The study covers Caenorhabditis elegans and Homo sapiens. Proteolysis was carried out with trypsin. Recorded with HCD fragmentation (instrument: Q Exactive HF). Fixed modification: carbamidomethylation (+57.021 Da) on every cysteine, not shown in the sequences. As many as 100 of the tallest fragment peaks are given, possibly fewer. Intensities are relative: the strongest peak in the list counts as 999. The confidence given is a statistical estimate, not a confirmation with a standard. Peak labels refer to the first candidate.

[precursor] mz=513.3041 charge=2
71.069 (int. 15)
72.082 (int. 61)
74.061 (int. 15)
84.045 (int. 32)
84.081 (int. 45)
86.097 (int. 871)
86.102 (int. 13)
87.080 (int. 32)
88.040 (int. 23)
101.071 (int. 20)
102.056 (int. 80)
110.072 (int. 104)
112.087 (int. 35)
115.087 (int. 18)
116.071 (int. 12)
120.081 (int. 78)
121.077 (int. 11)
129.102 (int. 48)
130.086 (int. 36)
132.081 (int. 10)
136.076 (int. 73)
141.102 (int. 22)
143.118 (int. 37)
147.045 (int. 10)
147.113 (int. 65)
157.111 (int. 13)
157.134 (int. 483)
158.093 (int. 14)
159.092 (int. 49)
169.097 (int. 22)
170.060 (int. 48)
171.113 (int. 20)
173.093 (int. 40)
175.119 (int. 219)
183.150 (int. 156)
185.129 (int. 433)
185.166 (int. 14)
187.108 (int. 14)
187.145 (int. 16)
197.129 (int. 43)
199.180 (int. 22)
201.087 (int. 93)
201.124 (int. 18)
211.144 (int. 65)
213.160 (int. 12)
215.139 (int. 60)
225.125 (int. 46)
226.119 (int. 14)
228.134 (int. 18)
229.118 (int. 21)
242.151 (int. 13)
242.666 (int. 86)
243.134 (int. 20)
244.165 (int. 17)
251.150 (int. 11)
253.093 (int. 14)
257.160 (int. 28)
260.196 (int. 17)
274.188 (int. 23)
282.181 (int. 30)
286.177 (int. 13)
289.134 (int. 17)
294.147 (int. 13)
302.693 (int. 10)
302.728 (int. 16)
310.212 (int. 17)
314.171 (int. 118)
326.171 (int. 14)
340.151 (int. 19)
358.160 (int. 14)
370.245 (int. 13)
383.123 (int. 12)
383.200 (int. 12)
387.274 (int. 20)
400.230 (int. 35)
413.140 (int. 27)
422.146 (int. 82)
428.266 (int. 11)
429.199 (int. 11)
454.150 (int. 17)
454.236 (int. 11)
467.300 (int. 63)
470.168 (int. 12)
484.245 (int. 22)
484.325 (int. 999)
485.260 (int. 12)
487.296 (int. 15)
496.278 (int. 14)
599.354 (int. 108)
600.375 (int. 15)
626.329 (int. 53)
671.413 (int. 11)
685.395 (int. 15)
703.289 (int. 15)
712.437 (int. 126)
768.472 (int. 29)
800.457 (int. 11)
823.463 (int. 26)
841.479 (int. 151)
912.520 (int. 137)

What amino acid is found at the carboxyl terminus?
Arginine (R).

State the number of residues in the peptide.
Number of residues: 9.

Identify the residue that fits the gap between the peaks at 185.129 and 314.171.
The observed gap, 129.042, agrees with the residue mass of glutamate (E), 129.043.

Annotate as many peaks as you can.
175.119 y1
274.188 y2
387.274 y3
484.325 y4
242.666 y4^2
599.354 y5
712.437 y6
841.479 y7
912.520 y8
185.129 b2
314.171 b3
158.093 y1-NH3
257.160 y2-NH3
370.245 y3-NH3
467.300 y4-NH3
823.463 y7-H2O
157.134 a2
286.177 a3
173.093 internal-AE-CO
183.150 internal-PL-CO
185.166 internal-LV-CO
201.087 internal-AE
201.124 internal-LD-CO
211.144 internal-PL
213.160 internal-LV
215.139 internal-EL-CO
225.125 internal-EL-H2O
229.118 internal-LD
243.134 internal-EL
310.212 internal-PLV
326.171 internal-LDP
340.151 internal-ELD-H2O
358.160 internal-ELD
429.199 internal-AELD
72.082 Imm-V
84.045 Imm-E-H2O
86.097 Imm-L/I
88.040 Imm-D
102.056 Imm-E
112.087 Imm-R-NH3

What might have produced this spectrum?
LAELDPLVR - high, 99%